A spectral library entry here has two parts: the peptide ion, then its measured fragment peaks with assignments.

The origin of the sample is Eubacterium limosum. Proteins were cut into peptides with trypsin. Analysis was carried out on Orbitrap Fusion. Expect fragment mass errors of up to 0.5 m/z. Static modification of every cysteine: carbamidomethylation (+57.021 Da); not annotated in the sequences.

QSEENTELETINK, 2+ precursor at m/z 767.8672
261.14 6 y2
340.78 6
475.21 22 y4
538.70 6
596.28 7
604.30 8 y5
625.03 8
644.14 6
646.88 15
655.07 13
659.52 10
663.29 11
669.96 9
672.38 8 b6-17
674.32 6
675.51 10
681.22 12
691.00 6
691.75 11
694.87 11
703.14 5
708.79 6
709.80 18
711.22 11
712.20 14
715.08 5
716.55 9
717.39 20 y6
718.44 42
719.32 12
720.30 6
721.93 22
723.08 13
726.91 8
727.89 7
731.55 6
732.69 18
733.35 22
735.58 8
736.45 23
737.46 6
739.82 5
741.87 10
742.93 8
744.26 19
749.35 43
750.24 34
751.06 41
752.00 8
753.40 12
755.21 8
755.83 12
756.87 6
758.07 33
759.14 100 precursor-18^2+
759.89 13
860.45 16
861.08 11
947.55 12 y8
1022.93 5
1043.73 16
1046.93 5
1049.81 6
1061.43 9 y9
ID confidence: secure